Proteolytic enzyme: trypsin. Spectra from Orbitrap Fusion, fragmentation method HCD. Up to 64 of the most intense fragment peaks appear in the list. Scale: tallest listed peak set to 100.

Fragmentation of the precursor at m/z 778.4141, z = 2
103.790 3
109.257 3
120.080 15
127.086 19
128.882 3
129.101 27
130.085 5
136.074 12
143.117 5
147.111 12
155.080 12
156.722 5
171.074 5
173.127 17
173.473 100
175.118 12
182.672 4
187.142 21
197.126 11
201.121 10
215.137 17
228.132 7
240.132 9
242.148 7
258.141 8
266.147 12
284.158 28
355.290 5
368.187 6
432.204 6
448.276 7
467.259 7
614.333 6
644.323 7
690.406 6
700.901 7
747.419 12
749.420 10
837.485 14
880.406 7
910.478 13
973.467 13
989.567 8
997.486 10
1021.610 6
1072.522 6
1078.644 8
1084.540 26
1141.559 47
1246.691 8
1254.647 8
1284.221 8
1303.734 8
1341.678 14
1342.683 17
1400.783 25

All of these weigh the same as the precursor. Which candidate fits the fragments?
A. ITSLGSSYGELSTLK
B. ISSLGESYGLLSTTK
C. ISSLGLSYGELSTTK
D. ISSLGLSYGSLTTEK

A, peptide ITSLGSSYGELSTLK. In terms of matched b and y ions, the counts are 10 for A, 2 for B, 2 for C and 2 for D.

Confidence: 0.99
Peak assignments:
129.101: y1-H2O
130.085: y1-NH3
136.074: Imm-Y
147.111: y1
187.142: a2
197.126: b2-H2O
215.137: b2
240.132: internal SLG-H2O
258.141: internal SLG
284.158: b3-H2O
448.276: y4
690.406: y6
747.419: y7
910.478: y8
1084.540: y10
1141.559: y11
1254.647: y12
1341.678: y13
1342.683: y13 M+1